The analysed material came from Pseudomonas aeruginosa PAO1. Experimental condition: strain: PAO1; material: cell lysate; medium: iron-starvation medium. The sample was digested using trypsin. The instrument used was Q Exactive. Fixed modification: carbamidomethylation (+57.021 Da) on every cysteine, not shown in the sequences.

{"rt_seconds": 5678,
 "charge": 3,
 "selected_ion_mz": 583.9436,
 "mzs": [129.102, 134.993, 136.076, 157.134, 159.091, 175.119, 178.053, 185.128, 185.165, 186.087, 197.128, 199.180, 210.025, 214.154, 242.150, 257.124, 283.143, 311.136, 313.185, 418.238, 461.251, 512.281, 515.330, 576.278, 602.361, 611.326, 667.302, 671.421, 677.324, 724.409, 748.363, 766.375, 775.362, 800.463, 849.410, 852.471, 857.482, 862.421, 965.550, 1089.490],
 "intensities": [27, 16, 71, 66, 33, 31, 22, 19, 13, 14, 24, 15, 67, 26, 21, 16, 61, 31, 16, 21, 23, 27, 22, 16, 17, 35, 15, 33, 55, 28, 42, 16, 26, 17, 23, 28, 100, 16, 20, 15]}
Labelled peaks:
m/z 129.102: y1-H2O
m/z 157.134: a2
m/z 159.091: imm. W
m/z 185.128: b2
m/z 313.185: b3
m/z 461.251: y3
m/z 512.281: b5
m/z 576.278: y4
m/z 677.324: y5
m/z 748.363: y6
m/z 849.410: y7
m/z 1089.490: y9-H2O
Peptide: AIQQAMEETATDWQK (almost certain, 99%)
PTMs: none | Chemical formula: C74H116N20O27S | Monoisotopic mass: 1748.8039 Da | Precursor mass error: +2.9 ppm | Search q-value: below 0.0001 | From protein: Putrescine transport system permease protein PotI (spuH, Q9I6I7) | Protein positions: 269-283 | Measured neutral mass: 1748.809 Da | Order not shown by the fragments: A1-I2, Q4-A5, M6-E8, W13-K15